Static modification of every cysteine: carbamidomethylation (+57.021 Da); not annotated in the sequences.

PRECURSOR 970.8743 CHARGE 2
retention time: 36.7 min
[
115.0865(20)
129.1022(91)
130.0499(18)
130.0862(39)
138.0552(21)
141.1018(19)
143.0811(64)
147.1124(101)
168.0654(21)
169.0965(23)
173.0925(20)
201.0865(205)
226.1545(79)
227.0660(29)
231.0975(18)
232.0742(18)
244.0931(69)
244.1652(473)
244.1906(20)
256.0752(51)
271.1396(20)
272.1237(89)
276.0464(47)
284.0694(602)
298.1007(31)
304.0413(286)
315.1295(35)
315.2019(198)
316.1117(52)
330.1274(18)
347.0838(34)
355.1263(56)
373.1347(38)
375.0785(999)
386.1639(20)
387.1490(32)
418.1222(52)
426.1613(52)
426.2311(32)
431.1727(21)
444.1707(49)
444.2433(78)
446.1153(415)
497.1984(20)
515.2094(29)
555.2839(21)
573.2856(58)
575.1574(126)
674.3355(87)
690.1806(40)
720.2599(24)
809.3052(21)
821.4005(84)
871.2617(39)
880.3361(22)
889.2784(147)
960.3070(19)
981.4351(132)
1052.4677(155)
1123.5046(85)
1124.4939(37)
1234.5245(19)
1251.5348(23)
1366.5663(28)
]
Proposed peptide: unknown

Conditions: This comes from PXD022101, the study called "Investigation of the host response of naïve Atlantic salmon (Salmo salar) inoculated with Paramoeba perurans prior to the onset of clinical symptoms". The sample comes from Salmo salar. The sample: material: blood serum. For digestion, trypsin was used. The mass spectrometer used was Q Exactive, with HCD as the fragmentation method.